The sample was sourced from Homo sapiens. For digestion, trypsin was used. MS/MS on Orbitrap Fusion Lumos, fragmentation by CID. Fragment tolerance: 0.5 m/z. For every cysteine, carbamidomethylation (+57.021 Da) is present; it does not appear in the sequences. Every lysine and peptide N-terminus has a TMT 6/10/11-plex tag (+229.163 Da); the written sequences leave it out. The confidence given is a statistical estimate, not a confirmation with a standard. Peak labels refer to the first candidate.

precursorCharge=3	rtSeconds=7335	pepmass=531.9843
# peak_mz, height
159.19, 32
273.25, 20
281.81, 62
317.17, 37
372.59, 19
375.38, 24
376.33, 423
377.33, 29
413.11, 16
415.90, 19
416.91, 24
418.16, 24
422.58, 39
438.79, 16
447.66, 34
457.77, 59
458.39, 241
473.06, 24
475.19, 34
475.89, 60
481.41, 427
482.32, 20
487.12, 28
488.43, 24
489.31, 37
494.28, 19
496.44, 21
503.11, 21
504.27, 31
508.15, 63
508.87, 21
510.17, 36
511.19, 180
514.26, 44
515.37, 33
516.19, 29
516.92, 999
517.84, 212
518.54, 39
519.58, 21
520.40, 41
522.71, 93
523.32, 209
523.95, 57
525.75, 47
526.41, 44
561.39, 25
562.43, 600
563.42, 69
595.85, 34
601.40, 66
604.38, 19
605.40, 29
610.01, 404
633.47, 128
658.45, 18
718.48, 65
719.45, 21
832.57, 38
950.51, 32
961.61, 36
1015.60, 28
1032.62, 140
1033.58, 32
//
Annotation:
- 376.33: y1 +K
- 562.43: y2 +W
- 633.47: y3 +A
- 605.40: b3 +LVY
- 718.48: b4 +L
- 832.57: b5 +N
- 416.91: b5++
- 961.61: b6 +E
- 481.41: b6++
- 1032.62: b7 +A
- 516.92: b7++
- 610.01: b8++ +W
- 1015.60: b7-NH3
- 159.19: imm. W
- 377.33: y1 isotope
- 563.42: y2 isotope
- 719.45: b4 isotope
- 1033.58: b7 isotope
Top hit: LVYLNEAWK 0.99
PTMs: only the fixed ones | Elemental formula: C71[13C]8H122N14[15N]2O18 | Intensity explained: 61% | Cleavages seen: 6 of 8 | Taxon: Homo sapiens